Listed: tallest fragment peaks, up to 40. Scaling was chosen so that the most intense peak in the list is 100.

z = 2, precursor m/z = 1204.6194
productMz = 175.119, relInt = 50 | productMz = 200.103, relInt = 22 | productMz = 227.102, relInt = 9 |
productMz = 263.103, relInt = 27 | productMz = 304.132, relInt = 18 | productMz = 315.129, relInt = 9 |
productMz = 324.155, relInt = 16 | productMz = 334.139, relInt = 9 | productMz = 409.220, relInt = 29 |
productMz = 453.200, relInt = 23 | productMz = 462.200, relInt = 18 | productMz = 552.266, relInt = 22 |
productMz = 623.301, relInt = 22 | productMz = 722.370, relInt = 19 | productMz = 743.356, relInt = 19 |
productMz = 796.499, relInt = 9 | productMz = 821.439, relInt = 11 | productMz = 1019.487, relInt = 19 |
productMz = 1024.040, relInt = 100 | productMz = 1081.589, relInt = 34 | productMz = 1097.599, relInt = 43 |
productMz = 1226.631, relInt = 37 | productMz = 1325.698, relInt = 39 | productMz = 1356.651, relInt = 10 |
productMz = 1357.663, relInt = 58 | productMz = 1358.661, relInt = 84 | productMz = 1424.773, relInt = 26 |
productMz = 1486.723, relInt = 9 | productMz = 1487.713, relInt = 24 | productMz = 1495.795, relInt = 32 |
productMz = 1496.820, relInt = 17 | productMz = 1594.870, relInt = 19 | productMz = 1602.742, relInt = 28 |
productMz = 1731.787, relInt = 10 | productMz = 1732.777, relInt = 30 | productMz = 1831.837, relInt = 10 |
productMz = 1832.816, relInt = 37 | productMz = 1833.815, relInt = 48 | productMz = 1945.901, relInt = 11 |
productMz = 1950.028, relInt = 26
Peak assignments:
175.119 y1
1097.599 y11
1226.631 y12
1325.698 y13
1424.773 y14
1495.795 y15
1594.870 y16
1950.028 y19
1024.040 y20²⁺
324.155 internal PPE
453.200 internal PPEE
552.266 internal PPEEV
623.301 internal PPEEVA
Matches: {"DVFPPEEVAVVEGGPEVGEALLR": "90%"}
Modifications: none; Elemental formula: C108H170N26O36; Precursor mass error: -1.2 ppm; Explained intensity: 42%; Measured neutral mass: 2407.224 Da
Probably co-isolated: FDAQLTEDEPELFQAFDAYR, 2+, precursor 1203.05. Ions: b2 263.103, b3 334.139, y3 409.220, b4 462.200, y11 1356.651

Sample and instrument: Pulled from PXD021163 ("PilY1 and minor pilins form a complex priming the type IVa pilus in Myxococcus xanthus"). Material from Myxococcus xanthus DK 1622 was analysed. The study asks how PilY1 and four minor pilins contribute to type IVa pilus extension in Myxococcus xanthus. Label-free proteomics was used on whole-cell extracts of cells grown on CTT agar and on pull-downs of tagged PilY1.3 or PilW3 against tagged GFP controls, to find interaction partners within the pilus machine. Experimental condition: strain: DK1622 derivative. The protease here was trypsin. The experiment used Q Exactive as its mass spectrometer.